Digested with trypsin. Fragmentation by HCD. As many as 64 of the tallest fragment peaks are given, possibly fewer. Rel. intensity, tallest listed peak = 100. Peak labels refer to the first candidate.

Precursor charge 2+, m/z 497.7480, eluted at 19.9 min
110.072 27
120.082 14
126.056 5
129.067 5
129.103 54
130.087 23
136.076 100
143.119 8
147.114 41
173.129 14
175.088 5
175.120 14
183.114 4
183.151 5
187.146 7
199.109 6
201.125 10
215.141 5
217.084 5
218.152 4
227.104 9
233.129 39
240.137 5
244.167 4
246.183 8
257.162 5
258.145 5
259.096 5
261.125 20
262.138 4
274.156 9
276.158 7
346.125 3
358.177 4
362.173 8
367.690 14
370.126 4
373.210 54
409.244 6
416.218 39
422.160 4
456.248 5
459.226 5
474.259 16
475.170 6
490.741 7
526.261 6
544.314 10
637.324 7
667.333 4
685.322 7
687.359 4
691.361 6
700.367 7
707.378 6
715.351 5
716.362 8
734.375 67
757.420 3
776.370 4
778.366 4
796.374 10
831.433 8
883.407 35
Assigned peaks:
- y1, 147.114
- y2, 276.158
- y3, 373.210
- y4, 474.259
- y5, 637.324
- y6, 734.375
- y6^2+, 367.690
- y7, 831.433
- y7^2+, 416.218
- b2, 261.125
- b3, 358.177
- y1-H2O, 129.103
- y1-NH3, 130.087
- y2-H2O, 258.145
- y4-H2O, 456.248
- y6-H2O, 716.362
- a2, 233.129
- internal TP, 199.109
- internal PE, 227.104
- internal PYT, 362.173
- internal PPYT, 459.226
- internal PPYTPE, 685.322
- imm(Y), 136.076
Assignment: YPPYTPEK
Probability: 99%
Competing matches: none in contention
PTMs: none
Calculated monoisotopic mass: 993.4807 Da
Precursor error: +0.7 ppm
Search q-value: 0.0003
Measured neutral mass: 993.481 Da